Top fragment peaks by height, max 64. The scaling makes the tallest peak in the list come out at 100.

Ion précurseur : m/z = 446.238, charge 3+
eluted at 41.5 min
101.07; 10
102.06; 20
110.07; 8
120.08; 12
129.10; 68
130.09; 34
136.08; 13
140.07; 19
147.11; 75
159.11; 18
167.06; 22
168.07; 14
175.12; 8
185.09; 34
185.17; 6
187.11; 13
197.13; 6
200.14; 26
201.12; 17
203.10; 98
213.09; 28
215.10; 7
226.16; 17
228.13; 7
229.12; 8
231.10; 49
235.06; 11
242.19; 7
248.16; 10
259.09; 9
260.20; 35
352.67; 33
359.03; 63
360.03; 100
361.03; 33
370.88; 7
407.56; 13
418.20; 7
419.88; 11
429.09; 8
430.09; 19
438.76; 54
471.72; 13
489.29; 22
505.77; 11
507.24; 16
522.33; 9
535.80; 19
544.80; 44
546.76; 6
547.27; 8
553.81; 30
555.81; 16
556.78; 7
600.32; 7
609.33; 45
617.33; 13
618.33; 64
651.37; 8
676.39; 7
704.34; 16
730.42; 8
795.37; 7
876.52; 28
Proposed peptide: TEETPKEYVIK
Estimated probability: 99%
Lower-ranked matches: none
Chemical formula: C60H97N13O21
Share of listed intensity explained: 53%
Order taken from the database: P5-K6, Y8-V9
Peak labels: immonium E 102.06; y1-H2O 129.10; y1-NH3 130.09; immonium Y 136.08; y1 147.11; a2 203.10; b2-H2O 213.09; internal PK 226.16; b2 231.10; y2-H2O 242.19; internal EE 259.09; y2 260.20; y7 2+ 438.76; y8 2+ 489.29; y4 522.33; y9-H2O 2+ 544.80; y9 2+ 553.81; y10-H2O 2+ 609.33; internal PKEYV 617.33; y10 2+ 618.33; y5 651.37; internal PKEYVI 730.42; y7 876.52

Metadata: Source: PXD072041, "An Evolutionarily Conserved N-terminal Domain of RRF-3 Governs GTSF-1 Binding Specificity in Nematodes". Organisms in this study: Caenorhabditis briggsae and Pristionchus pacificus. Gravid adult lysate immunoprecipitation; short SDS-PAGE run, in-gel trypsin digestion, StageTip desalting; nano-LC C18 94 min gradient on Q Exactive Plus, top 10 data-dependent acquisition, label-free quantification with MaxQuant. The sample: material: whole animals (gravid adults); genotype: wild type; treatment: IgG control (rabbit IgG); time: adult; extract: immunoprecipitation. Enzyme: trypsin. The instrument in this experiment was Q Exactive Plus; ions were fragmented by HCD.